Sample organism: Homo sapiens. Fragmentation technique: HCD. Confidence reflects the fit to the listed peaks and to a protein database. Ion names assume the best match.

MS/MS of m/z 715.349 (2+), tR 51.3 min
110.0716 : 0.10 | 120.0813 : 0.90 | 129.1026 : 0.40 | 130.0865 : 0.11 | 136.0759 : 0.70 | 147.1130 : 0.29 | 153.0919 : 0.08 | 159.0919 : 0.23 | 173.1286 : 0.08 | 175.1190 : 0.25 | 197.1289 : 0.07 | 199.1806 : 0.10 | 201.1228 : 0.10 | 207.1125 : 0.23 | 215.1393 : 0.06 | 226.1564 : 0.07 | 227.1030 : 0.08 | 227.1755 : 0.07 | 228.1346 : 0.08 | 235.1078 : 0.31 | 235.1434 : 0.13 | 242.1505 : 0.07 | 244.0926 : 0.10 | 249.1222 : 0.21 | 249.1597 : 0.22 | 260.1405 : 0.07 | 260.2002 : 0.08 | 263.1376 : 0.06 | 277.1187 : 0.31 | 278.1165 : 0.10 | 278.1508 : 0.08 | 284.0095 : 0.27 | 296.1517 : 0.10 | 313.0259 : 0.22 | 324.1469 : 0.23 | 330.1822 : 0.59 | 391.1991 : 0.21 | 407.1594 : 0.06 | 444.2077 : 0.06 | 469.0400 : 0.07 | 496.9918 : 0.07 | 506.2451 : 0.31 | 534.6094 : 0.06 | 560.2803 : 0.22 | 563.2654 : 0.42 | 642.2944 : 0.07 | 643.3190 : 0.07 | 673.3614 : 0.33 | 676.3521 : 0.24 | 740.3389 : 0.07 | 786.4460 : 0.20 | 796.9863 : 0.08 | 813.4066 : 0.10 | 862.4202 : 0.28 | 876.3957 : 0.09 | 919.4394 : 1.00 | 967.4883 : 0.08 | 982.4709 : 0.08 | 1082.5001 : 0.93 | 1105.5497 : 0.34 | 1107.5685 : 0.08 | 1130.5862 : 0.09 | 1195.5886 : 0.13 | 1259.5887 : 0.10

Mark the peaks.
919.4394 y9; 1082.5001 y10; 120.0813 immonium F; 136.0759 immonium Y; 330.1822 b3-H2O; 563.2654 y5; 129.1026 y1-H2O; 235.1078 b2; 506.2451 y4; 147.1130 y1; 862.4202 y8; 676.3521 y6; 207.1125 a2; 391.1991 internal IYGG; 1195.5886 y11; 130.0865 y1-NH3; 201.1228 internal SI; 244.0926 internal GGE; 173.1286 internal SI-CO; 278.1508 y2; 260.1405 y2-H2O; 407.1594 internal YGGE

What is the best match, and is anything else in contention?
FSIYGGELGPMMK [high]

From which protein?
Long-chain-fatty-acid--CoA ligase ACSBG2 (ACSBG2, Q5FVE4), residues 635 to 647.

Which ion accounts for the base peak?
The peak at m/z 919.4394 comes from y9, that is, the last 9 residues (GGELGPMMK), charge 1+.